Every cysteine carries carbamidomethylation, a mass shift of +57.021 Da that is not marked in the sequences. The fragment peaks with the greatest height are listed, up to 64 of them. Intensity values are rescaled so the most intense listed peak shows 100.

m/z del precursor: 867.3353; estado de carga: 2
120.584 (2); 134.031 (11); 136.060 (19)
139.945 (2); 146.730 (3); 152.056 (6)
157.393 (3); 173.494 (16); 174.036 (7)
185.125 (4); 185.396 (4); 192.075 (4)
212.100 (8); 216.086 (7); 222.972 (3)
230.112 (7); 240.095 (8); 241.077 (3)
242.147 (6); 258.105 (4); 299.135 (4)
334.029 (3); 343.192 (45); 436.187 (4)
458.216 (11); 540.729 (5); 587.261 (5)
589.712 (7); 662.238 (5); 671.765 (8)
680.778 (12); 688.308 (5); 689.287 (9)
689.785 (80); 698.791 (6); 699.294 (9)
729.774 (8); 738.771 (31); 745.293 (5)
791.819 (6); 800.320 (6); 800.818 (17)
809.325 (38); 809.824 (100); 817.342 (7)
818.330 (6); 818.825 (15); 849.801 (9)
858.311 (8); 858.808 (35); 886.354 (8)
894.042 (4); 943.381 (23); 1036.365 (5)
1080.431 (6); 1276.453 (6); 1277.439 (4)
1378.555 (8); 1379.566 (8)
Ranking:
* QEPGGSHGS(+79.97)ETEDTGR(+10.01), probability 99%
Modified residues: phosphorylation on S9 and a heavy SILAC label on R16
Elemental formula: C57[13C]6H99N18[15N]4O33P
Calculated mass: 1732.6565 Da
Share of listed intensity explained: 52%
Source protein: G patch domain-containing protein 8 (GPATCH8, Q9UKJ3)
Precursor neutral mass: 1732.656 Da
Stretches of unproven order: Q1-E2, P3-S6, H7-S9
Peaks accounted for: {"185.125": "y1", "212.100": "int(PGG)", "230.112": "a2", "240.095": "b2-H2O", "241.077": "b2-NH3", "242.147": "y2", "258.105": "b2", "299.135": "int(PGGS)", "343.192": "y3", "436.187": "int(PGGSH)", "458.216": "y4", "540.729": "y10-H3PO4^2", "587.261": "y5", "589.712": "y10^2", "688.308": "y6", "689.785": "y14-H3PO4^2", "729.774": "y14-H2O^2", "738.771": "y14^2", "800.320": "y7-NH3", "817.342": "y7", "818.330": "precursor-H3PO4^2", "858.311": "precursor-H2O^2", "858.808": "precursor-NH3^2", "886.354": "y8-H3PO4", "943.381": "y9-H3PO4", "1080.431": "y10-H3PO4", "1276.453": "b12", "1277.439": "b12 13C", "1378.555": "y14-H3PO4", "1379.566": "y14-H3PO4 13C"}

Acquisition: Sample source (organism): Homo sapiens. The mass spectrometer was Orbitrap Fusion.